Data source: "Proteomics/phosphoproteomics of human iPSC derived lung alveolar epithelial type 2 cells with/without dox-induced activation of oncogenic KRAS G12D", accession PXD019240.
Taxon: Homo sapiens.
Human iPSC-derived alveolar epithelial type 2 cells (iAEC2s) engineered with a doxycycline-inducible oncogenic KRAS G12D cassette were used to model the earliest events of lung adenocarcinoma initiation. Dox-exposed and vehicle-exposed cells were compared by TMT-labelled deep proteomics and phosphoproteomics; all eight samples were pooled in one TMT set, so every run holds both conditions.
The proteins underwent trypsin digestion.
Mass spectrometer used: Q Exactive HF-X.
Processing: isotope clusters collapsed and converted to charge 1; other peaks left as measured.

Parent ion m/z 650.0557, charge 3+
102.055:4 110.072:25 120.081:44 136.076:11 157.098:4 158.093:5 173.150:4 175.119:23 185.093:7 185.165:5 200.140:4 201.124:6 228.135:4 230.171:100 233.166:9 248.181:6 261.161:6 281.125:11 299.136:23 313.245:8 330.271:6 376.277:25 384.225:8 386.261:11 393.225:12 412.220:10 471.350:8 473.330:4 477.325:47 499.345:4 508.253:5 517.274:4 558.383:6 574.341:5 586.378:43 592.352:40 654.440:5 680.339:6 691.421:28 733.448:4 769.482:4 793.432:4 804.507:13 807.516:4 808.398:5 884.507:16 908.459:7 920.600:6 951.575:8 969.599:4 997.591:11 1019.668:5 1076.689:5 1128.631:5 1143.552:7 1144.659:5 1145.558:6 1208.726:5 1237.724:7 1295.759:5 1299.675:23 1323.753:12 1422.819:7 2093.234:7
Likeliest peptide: DLK[TMT6plex]PSNIFLVDTK[TMT6plex] - secure, 99%
Modifications: a TMT 6/10/11-plex tag on K3 and a TMT 6/10/11-plex tag on K13
Mass error: +0.3 ppm
Explained intensity: 58%
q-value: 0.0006
Source protein: Interferon-induced, double-stranded RNA-activated protein kinase (EIF2AK2, P19525)
Position in protein: 414-426
Species: Homo sapiens
Measured neutral mass: 1947.145 Da
Order taken from the database: D1-K3, P4-N6
Labelled peaks: 120.081 immonium F, 201.124 a2, 230.171 whole tag, 281.125 PSN-H2O internal, 299.136 PSN internal, 376.277 y1, 412.220 PSNI internal, 477.325 y2, 558.383 a3, 574.341 y3-H2O, 586.378 b3, 592.352 y3, 691.421 y4, 804.507 y5, 884.507 b6, 951.575 y6, 969.599 a7, 997.591 b7, 1144.659 b8